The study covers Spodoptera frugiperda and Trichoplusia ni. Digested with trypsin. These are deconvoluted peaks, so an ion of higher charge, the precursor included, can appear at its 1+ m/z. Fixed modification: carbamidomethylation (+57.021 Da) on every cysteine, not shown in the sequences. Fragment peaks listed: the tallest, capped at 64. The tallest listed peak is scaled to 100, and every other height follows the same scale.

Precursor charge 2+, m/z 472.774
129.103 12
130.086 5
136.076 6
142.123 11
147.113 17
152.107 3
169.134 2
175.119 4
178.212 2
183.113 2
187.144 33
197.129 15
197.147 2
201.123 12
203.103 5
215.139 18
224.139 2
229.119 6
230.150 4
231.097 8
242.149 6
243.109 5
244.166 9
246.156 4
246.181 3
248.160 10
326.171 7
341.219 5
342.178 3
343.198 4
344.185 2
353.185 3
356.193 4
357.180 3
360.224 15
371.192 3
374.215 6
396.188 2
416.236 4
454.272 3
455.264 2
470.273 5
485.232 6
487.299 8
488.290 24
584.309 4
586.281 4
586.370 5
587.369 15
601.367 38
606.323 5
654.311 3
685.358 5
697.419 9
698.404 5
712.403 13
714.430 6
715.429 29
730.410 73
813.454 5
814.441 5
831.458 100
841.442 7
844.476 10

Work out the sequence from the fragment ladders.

Since the precursor at m/z 472.774 has charge 2+, its neutral mass is 943.533 Da.

The y ions, taken from the C-terminus, build up from water plus a proton (19.018):
y1 147.113: +128.095 = K
y2 246.181: +99.068 = V
y3 360.224: +114.043 = N
y5 601.367: +241.143 = a mass that would fit L/I + Q
y6 730.410: +129.043 = E
y7 831.458: +101.048 = T
Subtract the last y ion from the whole peptide (MH+): 113.08 = L/I

Reading the b ions from the N-terminus, with a proton (1.007) as the start:
b2 215.139: +214.132 = a mass that would fit L/I + T
b3 344.185: +129.046 = E

Together the steps give LTE{241.143}NVK, with each open stretch written as its mass. I and L are not distinguished.

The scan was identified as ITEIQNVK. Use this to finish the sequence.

IQ accounts for the 241.143 gap (calc. 241.143).
Calculated mass 943.534 Da; observed 943.533 Da.

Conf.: very strong, 99%
Interpreted peaks: 129.103 y1-H2O, 130.086 y1-NH3, 147.113 y1, 187.144 a2, 197.129 b2-H2O, 203.103 int TE-CO, 215.139 b2, 231.097 int TE, 242.149 int IQ, 243.109 int QN, 246.181 y2, 326.171 b3-H2O, 342.178 int QNV, 343.198 y3-NH3, 344.185 b3, 353.185 int EIQ-H2O, 356.193 int IQN, 360.224 y3, 371.192 int EIQ, 416.236 y7²⁺, 455.264 int IQNV, 470.273 y4-H2O, 485.232 int EIQN, 601.367 y5, 712.403 y6-H2O, 730.410 y6, 813.454 y7-H2O, 831.458 y7